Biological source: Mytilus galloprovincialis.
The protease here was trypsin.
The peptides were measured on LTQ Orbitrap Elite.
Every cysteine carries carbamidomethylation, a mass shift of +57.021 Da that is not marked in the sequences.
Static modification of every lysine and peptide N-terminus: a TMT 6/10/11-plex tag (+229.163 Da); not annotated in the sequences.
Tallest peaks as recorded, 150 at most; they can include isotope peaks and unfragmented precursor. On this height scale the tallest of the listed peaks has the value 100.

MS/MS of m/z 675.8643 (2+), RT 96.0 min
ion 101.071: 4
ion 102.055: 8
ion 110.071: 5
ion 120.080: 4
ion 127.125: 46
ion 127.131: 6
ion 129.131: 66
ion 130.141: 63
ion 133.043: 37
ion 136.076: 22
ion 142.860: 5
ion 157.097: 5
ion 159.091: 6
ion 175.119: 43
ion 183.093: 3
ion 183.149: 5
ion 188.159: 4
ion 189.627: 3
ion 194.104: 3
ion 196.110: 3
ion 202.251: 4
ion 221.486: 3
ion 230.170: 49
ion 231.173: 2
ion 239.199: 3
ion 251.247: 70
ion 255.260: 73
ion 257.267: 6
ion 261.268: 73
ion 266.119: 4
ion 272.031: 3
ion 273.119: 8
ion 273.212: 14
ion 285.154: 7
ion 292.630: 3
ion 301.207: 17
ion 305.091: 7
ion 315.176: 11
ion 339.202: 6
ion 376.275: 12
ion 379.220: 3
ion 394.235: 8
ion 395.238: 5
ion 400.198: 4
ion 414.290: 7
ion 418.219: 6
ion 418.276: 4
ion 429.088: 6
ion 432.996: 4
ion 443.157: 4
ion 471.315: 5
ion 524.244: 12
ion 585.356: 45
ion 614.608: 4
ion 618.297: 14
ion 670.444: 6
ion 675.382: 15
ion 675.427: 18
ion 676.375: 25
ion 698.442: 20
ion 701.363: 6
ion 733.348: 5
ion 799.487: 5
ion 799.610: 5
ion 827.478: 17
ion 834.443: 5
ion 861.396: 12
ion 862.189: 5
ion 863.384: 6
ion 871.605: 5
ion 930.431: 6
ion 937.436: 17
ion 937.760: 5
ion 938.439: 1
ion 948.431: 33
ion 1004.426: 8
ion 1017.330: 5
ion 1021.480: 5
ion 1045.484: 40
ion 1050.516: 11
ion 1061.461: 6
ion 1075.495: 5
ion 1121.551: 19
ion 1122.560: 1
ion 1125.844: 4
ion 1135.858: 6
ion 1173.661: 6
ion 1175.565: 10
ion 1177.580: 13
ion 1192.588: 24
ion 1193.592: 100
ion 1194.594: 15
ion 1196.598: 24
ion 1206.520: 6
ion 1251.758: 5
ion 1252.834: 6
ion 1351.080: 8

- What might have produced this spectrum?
  AIGNIEYADR, probability 99%

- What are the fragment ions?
  175.12 y1; 524.24 y4; 937.44 y8; 1050.52 y9; 301.21 b1; 414.29 b2; 471.32 b3; 585.36 b4; 698.44 b5; 827.48 b6; 273.12 y2-NH3; 863.38 y7-NH3; 273.21 a1; 670.44 a5; 799.49 a6; 285.15 internal IGN; 102.06 imm. E; 136.08 imm. Y; 230.17 intact tag; 127.13 reporter; 127.13 reporter; 129.13 reporter; 130.14 reporter; 231.17 intact tag isotope; 938.44 y8 isotope

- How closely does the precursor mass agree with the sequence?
  Calculated m/z: 675.8644; error: -0.1 ppm.

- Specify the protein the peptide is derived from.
  Vitellogenin domain-containing protein (MGAL_10B068583, A0A8B6DJL7), residues 367 to 376.